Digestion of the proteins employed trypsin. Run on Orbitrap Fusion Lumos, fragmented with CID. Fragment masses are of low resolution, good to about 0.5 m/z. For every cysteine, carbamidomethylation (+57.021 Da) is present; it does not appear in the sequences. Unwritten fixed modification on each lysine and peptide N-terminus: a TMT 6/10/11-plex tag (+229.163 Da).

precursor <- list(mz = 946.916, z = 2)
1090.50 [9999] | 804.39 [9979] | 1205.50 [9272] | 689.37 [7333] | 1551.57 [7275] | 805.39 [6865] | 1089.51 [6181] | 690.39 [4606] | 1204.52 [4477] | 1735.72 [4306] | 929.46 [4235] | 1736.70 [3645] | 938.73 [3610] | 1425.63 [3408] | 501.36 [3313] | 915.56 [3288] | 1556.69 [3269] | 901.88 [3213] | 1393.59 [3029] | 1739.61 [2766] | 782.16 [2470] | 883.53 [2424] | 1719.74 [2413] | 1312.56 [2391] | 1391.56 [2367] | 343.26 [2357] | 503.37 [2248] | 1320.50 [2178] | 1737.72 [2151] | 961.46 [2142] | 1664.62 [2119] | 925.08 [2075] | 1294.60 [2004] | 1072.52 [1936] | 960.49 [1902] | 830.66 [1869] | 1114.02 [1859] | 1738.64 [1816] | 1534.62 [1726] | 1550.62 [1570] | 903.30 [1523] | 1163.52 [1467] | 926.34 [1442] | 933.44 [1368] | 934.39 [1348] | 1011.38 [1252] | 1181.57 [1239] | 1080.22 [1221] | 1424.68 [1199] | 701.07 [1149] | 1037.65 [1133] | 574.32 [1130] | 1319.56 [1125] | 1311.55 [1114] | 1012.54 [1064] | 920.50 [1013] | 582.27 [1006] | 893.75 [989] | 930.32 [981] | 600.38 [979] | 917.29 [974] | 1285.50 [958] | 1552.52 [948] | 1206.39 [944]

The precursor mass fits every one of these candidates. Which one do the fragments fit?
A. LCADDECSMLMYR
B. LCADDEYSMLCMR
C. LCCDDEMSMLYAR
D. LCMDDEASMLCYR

A - LCADDECSMLMYR. How many b and y ions does each candidate match? 14 for A, 11 for B, 4 for C and 3 for D.

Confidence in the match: 0.99
Ion assignments:
804.39	b5
689.37	b4
1089.51	y8
1204.52	y9
343.26	b1
503.37	b2
1072.52	y8-NH3
960.49	y7
1550.62	y12
933.44	b6
1424.68	b10
574.32	b3
1319.56	y10
1311.55	b9
582.27	y4